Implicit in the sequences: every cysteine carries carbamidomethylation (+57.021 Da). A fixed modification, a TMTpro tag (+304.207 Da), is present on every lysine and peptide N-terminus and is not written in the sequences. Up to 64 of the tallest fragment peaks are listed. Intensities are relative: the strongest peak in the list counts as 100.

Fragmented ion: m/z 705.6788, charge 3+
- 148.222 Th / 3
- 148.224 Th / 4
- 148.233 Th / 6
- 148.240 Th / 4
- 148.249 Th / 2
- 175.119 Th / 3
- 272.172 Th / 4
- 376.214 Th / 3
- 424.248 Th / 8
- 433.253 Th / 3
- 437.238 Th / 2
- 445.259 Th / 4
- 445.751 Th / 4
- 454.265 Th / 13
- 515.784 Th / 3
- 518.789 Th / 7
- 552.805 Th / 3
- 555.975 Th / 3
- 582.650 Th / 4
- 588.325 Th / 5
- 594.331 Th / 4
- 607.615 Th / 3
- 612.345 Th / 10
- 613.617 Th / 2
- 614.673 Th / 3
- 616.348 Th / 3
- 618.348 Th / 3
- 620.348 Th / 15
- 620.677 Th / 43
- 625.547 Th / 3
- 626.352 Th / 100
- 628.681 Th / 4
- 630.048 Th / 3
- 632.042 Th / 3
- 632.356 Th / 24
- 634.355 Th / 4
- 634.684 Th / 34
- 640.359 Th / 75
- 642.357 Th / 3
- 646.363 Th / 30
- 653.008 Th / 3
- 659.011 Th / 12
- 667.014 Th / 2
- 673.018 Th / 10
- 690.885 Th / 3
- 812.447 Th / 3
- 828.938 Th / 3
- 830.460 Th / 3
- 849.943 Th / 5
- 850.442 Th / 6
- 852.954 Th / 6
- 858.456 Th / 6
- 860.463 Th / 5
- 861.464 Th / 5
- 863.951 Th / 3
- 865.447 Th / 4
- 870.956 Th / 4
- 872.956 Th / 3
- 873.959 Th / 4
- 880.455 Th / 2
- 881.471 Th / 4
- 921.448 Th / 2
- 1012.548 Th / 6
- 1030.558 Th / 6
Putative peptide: GRS(+79.97)VEQS(+79.97)PPRERPR
P(correct): 0.90
Molecular formula: C75[13C]7H142N28[15N]2O31P2
Error: +1.8 ppm
Share of listed intensity explained: 7%
Backbone bonds with an ion: 3 of 13
Source protein: Dapper homolog 3 (DACT3, Q96B18)
Residues: 385-398
Organism: Homo sapiens
Assigned peaks: y7++ at 454.27, p-H3PO4+++ at 673.02, y7-NH3++ at 445.75, y2+ at 272.17, y7-H2O++ at 445.26, y1+ at 175.12, y9-H3PO4++ at 552.81

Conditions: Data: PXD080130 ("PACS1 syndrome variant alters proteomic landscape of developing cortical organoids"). Sample origin: Homo sapiens. Sample details: material: cortical organoids. Digestion enzyme: trypsin. Instrument and fragmentation method: Orbitrap Fusion Lumos, HCD.